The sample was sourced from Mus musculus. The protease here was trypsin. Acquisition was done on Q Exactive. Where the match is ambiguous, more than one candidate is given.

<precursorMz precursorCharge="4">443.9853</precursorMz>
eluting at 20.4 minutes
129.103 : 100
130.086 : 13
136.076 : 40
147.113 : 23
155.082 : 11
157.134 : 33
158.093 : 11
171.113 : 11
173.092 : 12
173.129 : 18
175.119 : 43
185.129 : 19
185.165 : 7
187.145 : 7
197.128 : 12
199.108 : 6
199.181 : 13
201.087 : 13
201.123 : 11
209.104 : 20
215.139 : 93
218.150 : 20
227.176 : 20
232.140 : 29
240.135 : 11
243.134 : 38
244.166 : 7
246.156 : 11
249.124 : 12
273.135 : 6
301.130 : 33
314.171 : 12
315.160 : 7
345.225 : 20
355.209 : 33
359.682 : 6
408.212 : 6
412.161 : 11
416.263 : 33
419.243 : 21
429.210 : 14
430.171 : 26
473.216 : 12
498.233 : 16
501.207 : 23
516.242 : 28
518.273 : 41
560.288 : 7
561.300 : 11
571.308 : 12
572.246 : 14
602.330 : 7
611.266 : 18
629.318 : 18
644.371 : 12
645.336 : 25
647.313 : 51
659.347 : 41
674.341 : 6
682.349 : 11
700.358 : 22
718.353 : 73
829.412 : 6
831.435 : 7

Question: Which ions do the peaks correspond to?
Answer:
y_1+ 147.113
y_2+ 218.150
y_3+ 355.209
y_4+ 518.273
y_5+ 647.313
y_6+ 718.353
y_6++ 359.682
y_7+ 831.435
b_2+ 243.134
b_3+ 314.171
y_1-H2O+ 129.103
y_1-NH3+ 130.086
y_2-NH3+ 201.123
a_2+ 215.139
int(EYH-H2O) 412.161
int(EYH) 430.171
int(AEYH) 501.207
imm(Y) 136.076

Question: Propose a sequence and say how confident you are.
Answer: LEALKEGGGSLAEYHAK (99%)

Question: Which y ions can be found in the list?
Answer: y1, y2, y3, y4, y5, y6 and y7.

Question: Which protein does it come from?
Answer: Apolipoprotein A-I (APOA1, P15497, Bos taurus), residues 201 to 217.